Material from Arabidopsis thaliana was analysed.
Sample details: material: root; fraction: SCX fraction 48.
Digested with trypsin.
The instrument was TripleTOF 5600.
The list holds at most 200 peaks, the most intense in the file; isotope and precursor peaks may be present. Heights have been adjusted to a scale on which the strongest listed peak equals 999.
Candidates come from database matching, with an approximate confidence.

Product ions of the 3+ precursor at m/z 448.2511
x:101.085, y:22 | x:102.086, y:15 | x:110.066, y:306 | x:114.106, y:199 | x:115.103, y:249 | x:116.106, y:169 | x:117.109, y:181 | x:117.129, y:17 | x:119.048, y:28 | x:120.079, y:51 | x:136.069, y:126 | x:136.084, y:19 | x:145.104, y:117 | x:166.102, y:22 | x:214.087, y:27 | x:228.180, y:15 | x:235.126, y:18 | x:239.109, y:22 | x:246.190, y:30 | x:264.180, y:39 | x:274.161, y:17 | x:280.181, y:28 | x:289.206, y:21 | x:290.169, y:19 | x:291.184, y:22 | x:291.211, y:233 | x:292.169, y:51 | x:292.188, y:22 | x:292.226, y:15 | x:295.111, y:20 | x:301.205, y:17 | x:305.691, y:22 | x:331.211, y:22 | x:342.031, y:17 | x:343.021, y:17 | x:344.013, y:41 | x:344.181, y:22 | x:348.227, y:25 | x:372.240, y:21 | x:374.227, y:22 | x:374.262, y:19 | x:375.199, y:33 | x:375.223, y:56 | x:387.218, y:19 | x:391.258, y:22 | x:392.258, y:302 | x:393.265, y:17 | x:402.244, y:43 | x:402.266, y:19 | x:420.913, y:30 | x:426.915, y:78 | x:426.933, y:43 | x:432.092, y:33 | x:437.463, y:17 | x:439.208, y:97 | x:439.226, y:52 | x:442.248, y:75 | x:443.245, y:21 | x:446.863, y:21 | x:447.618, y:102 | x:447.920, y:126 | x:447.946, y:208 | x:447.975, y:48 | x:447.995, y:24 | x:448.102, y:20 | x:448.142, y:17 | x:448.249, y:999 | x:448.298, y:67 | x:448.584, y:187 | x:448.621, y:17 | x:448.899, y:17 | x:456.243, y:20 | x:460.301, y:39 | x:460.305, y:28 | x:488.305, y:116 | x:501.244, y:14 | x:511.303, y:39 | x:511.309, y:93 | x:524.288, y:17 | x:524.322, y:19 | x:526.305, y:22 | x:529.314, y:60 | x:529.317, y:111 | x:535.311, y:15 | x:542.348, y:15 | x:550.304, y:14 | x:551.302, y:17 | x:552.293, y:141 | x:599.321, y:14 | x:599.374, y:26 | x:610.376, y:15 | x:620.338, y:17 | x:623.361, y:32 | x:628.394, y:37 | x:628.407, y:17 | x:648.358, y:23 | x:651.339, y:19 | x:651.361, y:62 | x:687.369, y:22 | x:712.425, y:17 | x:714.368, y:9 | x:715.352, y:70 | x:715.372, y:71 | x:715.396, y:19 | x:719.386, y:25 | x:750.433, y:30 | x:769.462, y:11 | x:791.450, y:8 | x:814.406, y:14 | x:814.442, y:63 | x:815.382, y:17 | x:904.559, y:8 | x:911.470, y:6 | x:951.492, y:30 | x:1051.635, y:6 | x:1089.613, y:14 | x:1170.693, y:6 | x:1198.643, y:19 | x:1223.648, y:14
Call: (+144.10)-FM(+15.99)IYVHTK(+144.10) [secure, 99%]
PTMs: an iTRAQ 4-plex tag on the N-terminus, oxidation on M2 and an iTRAQ 4-plex tag on K8 | Calculated monoisotopic mass: 1341.7359 Da | Error: -3.3 ppm | Explained intensity: 53% | Bond coverage: 6 of 7 | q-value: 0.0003 | Measured neutral mass: 1341.731 Da | Order taken from the database: F1-M2
Explained peaks:
- reporter, 114.106
- reporter, 115.103
- reporter, 116.106
- reporter, 117.109
- F immonium, 120.079
- a1, 264.180
- y1, 291.211
- y4-H2O++, 305.691
- y5-H2O++, 387.218
- y2, 392.258
- y2 M+1, 393.265
- precursor-CH4SO+++, 426.915
- b2, 439.208
- precursor-H2O+++, 442.248
- precursor+++, 448.249
- precursor+++ M+1, 448.584
- internal-YVHT, 501.244
- y3-H2O, 511.309
- a3, 524.288
- y3, 529.317
- b3, 552.293
- y4-H2O, 610.376
- y4, 628.394
- b4-CH4SO, 651.361
- b4, 715.352
- y5, 791.450
- b5, 814.442
- b6, 951.492